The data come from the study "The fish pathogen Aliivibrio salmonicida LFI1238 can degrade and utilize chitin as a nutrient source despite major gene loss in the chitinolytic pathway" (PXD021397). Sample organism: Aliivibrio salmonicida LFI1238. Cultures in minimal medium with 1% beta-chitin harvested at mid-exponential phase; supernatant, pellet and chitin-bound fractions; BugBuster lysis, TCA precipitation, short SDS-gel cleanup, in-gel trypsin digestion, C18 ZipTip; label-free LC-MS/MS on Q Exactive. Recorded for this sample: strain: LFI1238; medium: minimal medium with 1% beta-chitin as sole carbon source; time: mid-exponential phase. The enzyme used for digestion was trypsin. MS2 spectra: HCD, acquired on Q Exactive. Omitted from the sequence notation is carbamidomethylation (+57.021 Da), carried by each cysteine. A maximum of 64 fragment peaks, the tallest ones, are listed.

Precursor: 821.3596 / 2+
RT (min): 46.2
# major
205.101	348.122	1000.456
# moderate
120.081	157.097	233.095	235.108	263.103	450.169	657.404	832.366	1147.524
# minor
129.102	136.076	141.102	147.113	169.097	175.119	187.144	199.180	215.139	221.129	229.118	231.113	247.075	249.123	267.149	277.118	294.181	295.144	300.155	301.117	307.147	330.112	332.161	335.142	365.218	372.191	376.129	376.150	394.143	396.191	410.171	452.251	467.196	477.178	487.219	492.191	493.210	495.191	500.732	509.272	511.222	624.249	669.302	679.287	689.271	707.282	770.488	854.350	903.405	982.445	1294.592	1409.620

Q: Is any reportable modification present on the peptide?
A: Nope.

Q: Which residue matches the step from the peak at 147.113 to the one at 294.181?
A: For a gap of 147.068, the match is phenylalanine (F), with residue mass 147.068.

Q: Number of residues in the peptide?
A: It has 14 residues.

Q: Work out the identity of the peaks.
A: 147.113 y1, 294.181 y2, 365.218 y3, 452.251 y4, 509.272 y5, 669.302 y6, 832.366 y7, 903.405 y8, 1000.456 y9, 500.732 y9++, 1147.524 y10, 1294.592 y11, 1409.620 y12, 233.095 b2, 348.122 b3, 495.191 b4, 129.102 y1-H2O, 982.445 y9-H2O, 330.112 b3-H2O, 477.178 b4-H2O, 624.249 b5-H2O, 205.101 a2, 467.196 a4, 141.102 int. PA-CO, 169.097 int. PA, 235.108 int. AY, 247.075 int. MD, 263.103 int. DF, 267.149 int. FF-CO, 295.144 int. FF, 332.161 int. PAY, 376.129 int. CGSA, 394.143 int. MDF, 410.171 int. DFF, 492.191 int. PAYC, 120.081 Imm-F, 136.076 Imm-Y

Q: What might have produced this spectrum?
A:
1) TMDFFPAYCGSAFK (confidence 0.99)

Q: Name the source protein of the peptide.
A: Elongation factor G (fusA, B6ENH1), residues 248 to 261.

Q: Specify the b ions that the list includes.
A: b2, b3 and b4.

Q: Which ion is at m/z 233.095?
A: Peak m/z 233.095 -> b2: the first 2 residues (TM), charge 1+.

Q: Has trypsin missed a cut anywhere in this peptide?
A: Zero missed sites.